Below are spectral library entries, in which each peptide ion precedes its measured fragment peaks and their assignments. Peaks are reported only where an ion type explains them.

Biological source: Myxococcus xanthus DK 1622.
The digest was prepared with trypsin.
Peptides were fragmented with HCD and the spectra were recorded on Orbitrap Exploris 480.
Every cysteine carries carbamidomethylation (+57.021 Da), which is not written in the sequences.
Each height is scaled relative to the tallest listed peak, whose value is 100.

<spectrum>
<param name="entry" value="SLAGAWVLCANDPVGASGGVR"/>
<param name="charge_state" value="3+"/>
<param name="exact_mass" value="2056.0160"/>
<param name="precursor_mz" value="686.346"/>
<mz>603.322 799.443 400.224 702.387 382.209 311.172 546.302 475.262 914.478 461.147 586.297 329.184 1259.587 568.292 372.225 1028.516 667.360 1258.588 1099.547 469.239 388.230</mz>
<intensity>100 76 47 21 20 16 15 14 14 12 12 12 11 11 9 9 9 9 9 8 8</intensity>
<annotation>"y(7)" "y(9)" "b(5)" "y(8)" "b(5)-18" "b(4)-18" "y(6)" "y(5)" "y(10)" "internal CAND" "b(6)" "b(4)" "y(13)" "b(6)-18" "a(5)" "y(11)" "b(7)-18" "b(12)" "y(12)" "internal PVGASG" "y(4)"</annotation>
</spectrum>
Chance of being right: 99%

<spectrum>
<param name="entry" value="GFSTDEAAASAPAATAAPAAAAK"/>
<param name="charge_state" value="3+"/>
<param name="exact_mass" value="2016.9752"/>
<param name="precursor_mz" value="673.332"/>
<mz>528.314 599.352 771.436 670.389 505.785 1010.566 496.781 842.474 992.560 913.511 990.416 919.380 382.209 1008.428 311.172 779.320 264.660 292.129 341.184 316.114 375.166 850.353 761.305 824.462 289.187 708.282 690.273 937.388 451.185 483.258 532.299</mz>
<intensity>100 82 74 70 67 64 51 47 35 22 22 17 17 17 15 14 14 12 12 10 10 10 9 9 9 9 9 8 8 8 7</intensity>
<annotation>"y(6)" "y(7)" "y(9)" "y(8)" "y(12)^2" "y(12)" "y(12)-18^2" "y(10)" "y(12)-18" "y(11)" "b(11)-18" "b(10)-18" "internal PAAAA" "b(11)" "internal APAA" "b(8)" "y(6)^2" "b(3)" "internal PAAT" "internal DEA" "b(4)-18" "b(9)" "b(8)-18" "y(10)-18" "y(3)" "b(7)" "b(7)-18" "b(10)" "internal FSTD" "internal PAATAA" "y(13)-18^2"</annotation>
</spectrum>
Chance of being right: 99%

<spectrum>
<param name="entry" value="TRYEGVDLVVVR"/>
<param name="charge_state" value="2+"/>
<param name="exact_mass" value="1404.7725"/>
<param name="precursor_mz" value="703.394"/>
<mz>821.380 585.409 1148.633 856.522 694.871 1231.665 1033.523 1132.607 694.378 550.258 258.155 257.159 934.455</mz>
<intensity>100 99 63 42 42 28 27 27 25 24 21 18 18</intensity>
<annotation>"b(7)" "y(5)" "y(10)" "y(8)" "precursor-17^2" "b(11)" "b(9)" "b(10)" "precursor-18^2" "b(4)" "b(2)" "y(2)-17" "b(8)"</annotation>
</spectrum>
Chance of being right: 99%

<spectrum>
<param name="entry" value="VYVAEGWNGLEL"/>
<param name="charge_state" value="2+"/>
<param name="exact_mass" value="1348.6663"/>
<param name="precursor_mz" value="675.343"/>
<mz>263.139 976.449 362.208 261.144 300.156 805.395 619.312 528.265 463.220 433.245 959.444 777.397 562.292 771.367 285.156 334.175 1072.520</mz>
<intensity>100 34 27 25 18 16 13 12 11 11 10 10 10 9 8 6 6</intensity>
<annotation>"b(2)" "b(9)" "b(3)" "y(2)" "internal VAE" "b(7)" "b(6)" "y(5)-17" "internal YVAE" "b(4)" "b(9)-17" "a(7)" "b(5)" "y(7)-17" "internal NGL" "internal YVA" "b(10)-17"</annotation>
</spectrum>
Chance of being right: 99%